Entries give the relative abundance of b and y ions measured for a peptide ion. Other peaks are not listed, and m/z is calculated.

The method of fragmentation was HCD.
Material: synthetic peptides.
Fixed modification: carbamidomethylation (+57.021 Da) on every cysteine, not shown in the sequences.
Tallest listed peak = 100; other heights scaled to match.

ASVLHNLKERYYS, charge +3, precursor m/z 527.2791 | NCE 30
106.050 13 y1
159.076 22 b2
258.145 6 b3
269.113 2 y2
371.229 1 b4
423.211 3 y6(2+)
479.753 1 y7(2+)
508.288 2 b5
536.775 9 y8(2+)
588.278 6 y4
605.304 90 y9(2+)
622.331 3 b6
661.846 100 y10(2+)
711.380 65 y11(2+)
717.320 15 y5
735.415 2 b7
737.894 4 b12(2+)
754.896 61 y12(2+)
845.415 9 y6
958.499 7 y7
1072.542 15 y8
1209.601 2 y9

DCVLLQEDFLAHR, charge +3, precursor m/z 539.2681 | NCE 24
175.119 4 y1
276.065 47 b2
312.178 6 y2
322.187 3 y5(2+)
375.133 18 b3
379.701 2 y6(2+)
383.215 9 y3
444.222 2 y7(2+)
488.217 8 b4
496.299 8 y4
508.251 20 y8(2+)
564.793 57 y9(2+)
601.301 4 b5
621.336 99 y10(2+)
643.367 6 y5
670.870 100 y11(2+)
750.885 1 y12(2+)
758.394 8 y6
887.437 12 y7
1015.496 7 y8
1128.580 3 y9

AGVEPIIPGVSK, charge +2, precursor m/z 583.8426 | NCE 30
129.066 1 b2
147.113 1 y1
228.134 38 b3
234.145 5 y2
357.177 19 b4
390.235 2 y4
405.758 36 y8(2+)
454.230 1 b5
470.279 2 y9(2+)
487.287 100 y5
567.314 2 b6
600.372 16 y6
680.398 3 b7
713.456 6 y7
810.508 94 y8
939.551 10 y9

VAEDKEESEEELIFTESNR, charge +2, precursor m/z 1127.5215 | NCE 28
171.113 7 b2
175.119 4 y1
376.194 24 y3
415.182 10 b4
505.237 16 y4
543.277 19 b5
606.284 38 y5
672.320 31 b6
753.353 100 y6
801.362 28 b7
866.437 36 y7
888.395 10 b8
920.434 47 y15(2+)
977.947 29 y16(2+)
979.521 30 y8
1017.437 15 b9
1042.469 26 y17(2+)
1077.987 10 y18(2+)
1108.563 20 y9
1146.480 15 b10
1237.606 24 y10
1275.522 14 b11
1366.649 13 y11
1388.606 23 b12
1453.681 28 y12
1501.690 29 b13
1582.723 16 y13
1648.759 4 b14
1711.766 11 y14

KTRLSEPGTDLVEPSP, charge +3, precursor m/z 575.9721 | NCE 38
116.071 100 y1
203.103 20 y2
300.155 17 y3
386.251 2 b3
406.735 3 b7(2+)
435.246 4 b8(2+)
485.769 4 b9(2+)
499.335 1 b4
543.283 66 b10(2+)
599.825 28 b11(2+)
649.359 9 b12(2+)
713.880 4 b13(2+)
715.410 26 b6
869.484 3 b8
970.532 1 b9
1085.559 20 b10
1198.643 5 b11
1297.711 2 b12

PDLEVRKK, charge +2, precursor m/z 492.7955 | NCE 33
147.113 8 y1
213.087 66 b2
275.208 3 y2
326.171 10 b3
330.214 1 y5(2+)
386.756 21 y6(2+)
419.743 6 b7(2+)
431.309 9 y3
444.269 15 y7(2+)
455.214 7 b4
530.377 38 y4
659.420 41 y5
710.383 3 b6
772.504 75 y6
838.478 9 b7
887.531 100 y7

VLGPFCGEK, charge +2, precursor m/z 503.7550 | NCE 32
147.113 4 y1
213.160 19 b2
270.181 4 b3
333.177 5 y3
369.168 19 y6(2+)
397.679 10 y7(2+)
454.221 3 y8(2+)
493.208 14 y4
640.276 10 y5
737.329 15 y6
794.350 100 y7
907.434 15 y8

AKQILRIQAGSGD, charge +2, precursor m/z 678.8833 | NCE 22
134.045 1 y1
191.066 8 y2
200.139 64 b2
278.098 9 y3
328.198 28 b3
335.120 17 y4
406.157 69 y5
441.282 23 b4
476.309 5 b8(2+)
511.827 61 b9(2+)
534.215 25 y6
540.338 31 b10(2+)
554.366 19 b5
579.317 13 y11(2+)
583.854 100 b11(2+)
612.365 67 b12(2+)
643.365 21 y12(2+)
647.299 17 y7
710.467 25 b6
803.401 36 y8
823.551 26 b7
916.485 38 y9
951.610 46 b8
1022.647 17 b9
1029.569 38 y10
1079.668 5 b10
1157.627 50 y11

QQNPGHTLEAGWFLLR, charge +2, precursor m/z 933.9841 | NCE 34
175.119 52 y1
257.124 28 b2
288.203 5 y2
371.167 13 b3
401.287 5 y3
548.355 13 y4
671.867 16 y11(2+)
734.435 9 y5
748.904 36 y13(2+)
791.456 27 y6
805.926 4 y14(2+)
862.493 61 y7
991.536 48 y8
1104.620 69 y9
1205.668 100 y10
1342.727 42 y11
1399.748 24 y12
1496.801 70 y13
1610.844 15 y14

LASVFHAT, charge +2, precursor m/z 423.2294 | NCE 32
120.066 44 y1
185.128 90 b2
272.160 10 b3
328.162 96 y3
371.229 12 b4
475.230 62 y4
574.298 16 y5
661.330 100 y6
732.367 58 y7

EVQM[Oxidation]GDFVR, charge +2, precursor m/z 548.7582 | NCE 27
175.119 30 y1
229.118 13 b2
274.187 17 y2
357.177 9 b3
370.673 7 y6(2+)
421.256 34 y3
434.703 72 y7(2+)
484.237 8 y8(2+)
504.212 2 b4
536.283 13 y4
593.304 100 y5
740.340 63 y6
868.398 34 y7

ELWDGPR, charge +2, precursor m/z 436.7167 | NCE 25
175.119 5 y1
243.134 15 b2
272.172 11 y2
315.653 28 y5(2+)
329.193 95 y3
372.195 2 y6(2+)
444.220 84 y4
630.299 100 y5
743.383 4 y6